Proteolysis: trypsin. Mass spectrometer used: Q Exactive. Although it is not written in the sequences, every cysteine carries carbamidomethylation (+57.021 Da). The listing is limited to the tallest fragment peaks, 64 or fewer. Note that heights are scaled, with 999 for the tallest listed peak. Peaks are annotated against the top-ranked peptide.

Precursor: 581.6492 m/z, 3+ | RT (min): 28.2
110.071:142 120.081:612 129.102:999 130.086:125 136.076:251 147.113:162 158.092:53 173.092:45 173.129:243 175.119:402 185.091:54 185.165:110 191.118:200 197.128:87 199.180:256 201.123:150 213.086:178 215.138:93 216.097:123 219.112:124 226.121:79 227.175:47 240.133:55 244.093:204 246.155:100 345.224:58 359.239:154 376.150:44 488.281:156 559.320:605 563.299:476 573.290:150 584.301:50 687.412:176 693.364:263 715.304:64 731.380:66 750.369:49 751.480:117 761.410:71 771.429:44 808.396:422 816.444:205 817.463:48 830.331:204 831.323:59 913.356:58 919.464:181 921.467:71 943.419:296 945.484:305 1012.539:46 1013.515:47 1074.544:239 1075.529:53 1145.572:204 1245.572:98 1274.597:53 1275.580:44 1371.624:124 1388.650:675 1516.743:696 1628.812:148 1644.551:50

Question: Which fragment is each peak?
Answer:
175.119  y1
246.155  y2
359.239  y3
488.281  y4
559.320  y5
687.412  y6
816.444  y7
945.484  y8
1074.544  y9
1145.572  y10
573.290  y10^2+
1274.597  y11
1388.650  y12
1516.743  y13
227.175  b2
158.092  y1-NH3
1371.624  y12-NH3
750.369  y13-NH3^2+
584.301  b10-NH3^2+
199.180  a2

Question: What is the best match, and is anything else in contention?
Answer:
1. ILKNEAEEEKAEIAR (high, 99%)